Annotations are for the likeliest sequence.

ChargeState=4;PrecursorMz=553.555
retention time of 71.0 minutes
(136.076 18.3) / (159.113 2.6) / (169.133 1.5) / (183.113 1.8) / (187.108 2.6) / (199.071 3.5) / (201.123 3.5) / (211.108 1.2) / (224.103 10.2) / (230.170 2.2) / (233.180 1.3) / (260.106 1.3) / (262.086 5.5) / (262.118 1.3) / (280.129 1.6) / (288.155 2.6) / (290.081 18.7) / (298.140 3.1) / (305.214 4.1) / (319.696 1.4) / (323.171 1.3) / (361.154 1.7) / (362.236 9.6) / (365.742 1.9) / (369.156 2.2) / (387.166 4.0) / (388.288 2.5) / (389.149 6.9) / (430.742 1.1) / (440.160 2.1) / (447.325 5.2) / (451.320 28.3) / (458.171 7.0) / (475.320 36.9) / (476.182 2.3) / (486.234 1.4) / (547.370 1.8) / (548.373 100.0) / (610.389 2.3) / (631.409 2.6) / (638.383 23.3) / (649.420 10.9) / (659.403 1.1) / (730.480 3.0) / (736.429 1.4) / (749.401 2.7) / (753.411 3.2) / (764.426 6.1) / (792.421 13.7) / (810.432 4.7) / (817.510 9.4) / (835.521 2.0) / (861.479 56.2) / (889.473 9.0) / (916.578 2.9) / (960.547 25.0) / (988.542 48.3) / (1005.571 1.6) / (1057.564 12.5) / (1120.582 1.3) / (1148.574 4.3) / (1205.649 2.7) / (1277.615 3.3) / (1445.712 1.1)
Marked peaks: none
ID: no confident match
Observed mass: 2210.191 Da

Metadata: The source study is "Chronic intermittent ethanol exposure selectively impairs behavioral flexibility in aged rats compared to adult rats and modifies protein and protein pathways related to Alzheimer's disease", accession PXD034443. Sample from Rattus norvegicus. The digest was prepared with trypsin. Note that the instrument was Q Exactive HF.